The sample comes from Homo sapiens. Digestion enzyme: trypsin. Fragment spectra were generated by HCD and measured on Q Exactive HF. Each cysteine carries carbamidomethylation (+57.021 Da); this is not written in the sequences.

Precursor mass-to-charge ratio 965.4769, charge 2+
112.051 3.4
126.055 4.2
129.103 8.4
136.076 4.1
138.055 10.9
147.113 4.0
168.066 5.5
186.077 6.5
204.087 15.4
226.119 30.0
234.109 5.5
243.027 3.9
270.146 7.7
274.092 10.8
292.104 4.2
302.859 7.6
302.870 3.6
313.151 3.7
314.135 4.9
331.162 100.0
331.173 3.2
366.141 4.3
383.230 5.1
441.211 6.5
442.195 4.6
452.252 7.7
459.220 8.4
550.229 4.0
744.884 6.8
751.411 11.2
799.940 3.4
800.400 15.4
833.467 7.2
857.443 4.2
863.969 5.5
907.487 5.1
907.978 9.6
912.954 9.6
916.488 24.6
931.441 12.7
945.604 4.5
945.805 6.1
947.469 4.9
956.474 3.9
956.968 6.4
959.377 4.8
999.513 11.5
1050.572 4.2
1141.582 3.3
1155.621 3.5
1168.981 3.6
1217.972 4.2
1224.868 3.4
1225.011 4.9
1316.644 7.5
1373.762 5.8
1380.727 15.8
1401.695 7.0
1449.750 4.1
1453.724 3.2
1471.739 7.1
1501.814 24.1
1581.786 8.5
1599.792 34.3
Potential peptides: {"TPALS[+79.9663]PQRPLTTQQPQS": "confident, 99%"}
PTMs: phosphorylation on S5
Molecular formula: C79H133N24O30P
Precursor error: +1.8 ppm
Matched intensity: 69%
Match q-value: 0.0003
Protein match: Synapsin-2 (SYN2, Q92777)
Position in protein: 421-437
Taxon: Homo sapiens
Specificity: one end was not made by the enzyme
Order not fixed by the main ion series: T1-A3, P6-Q7, P9-L10, T11-Q13
Matched peaks:
112.051 3.4 (unknown)
126.055 4.2 (unknown)
129.103 8.4 (unknown)
136.076 4.1 (unknown)
138.055 10.9 (unknown)
147.113 4.0 (unknown)
168.066 5.5 (unknown)
186.077 6.5 (unknown)
204.087 15.4 (unknown)
226.119 30.0 (int PQ)
234.109 5.5 (y2)
243.027 3.9 (unknown)
270.146 7.7 (b3)
274.092 10.8 (unknown)
292.104 4.2 (unknown)
302.859 7.6 (unknown)
302.870 3.6 (unknown)
313.151 3.7 (y3-H2O)
314.135 4.9 (y3-NH3)
331.162 100.0 (y3)
331.173 3.2 (unknown)
366.141 4.3 (unknown)
383.230 5.1 (b4)
441.211 6.5 (y4-H2O)
442.195 4.6 (y4-NH3)
452.252 7.7 (b5-H3PO4)
459.220 8.4 (y4)
550.229 4.0 (b5)
744.884 6.8 (unknown)
751.411 11.2 (b14-H3PO4++)
799.940 3.4 (b15-H3PO4++)
800.400 15.4 (b14++)
833.467 7.2 (b8-H3PO4)
857.443 4.2 (unknown)
863.969 5.5 (b16-H3PO4++)
907.487 5.1 (unknown)
907.978 9.6 (unknown)
912.954 9.6 (b16++)
916.488 24.6 (precursor-H3PO4++)
931.441 12.7 (b8)
945.604 4.5 (unknown)
945.805 6.1 (unknown)
947.469 4.9 (unknown)
956.474 3.9 (precursor-H2O++)
956.968 6.4 (precursor-NH3++)
959.377 4.8 (unknown)
999.513 11.5 (y9)
1050.572 4.2 (unknown)
1141.582 3.3 (b10)
1155.621 3.5 (y10)
1168.981 3.6 (unknown)
1217.972 4.2 (unknown)
1224.868 3.4 (unknown)
1225.011 4.9 (unknown)
1316.644 7.5 (unknown)
1373.762 5.8 (b13-H3PO4)
1380.727 15.8 (y12)
1401.695 7.0 (unknown)
1449.750 4.1 (y13-H3PO4)
1453.724 3.2 (b13-H2O)
1471.739 7.1 (b13)
1501.814 24.1 (b14-H3PO4)
1581.786 8.5 (b14-H2O)
1599.792 34.3 (b14)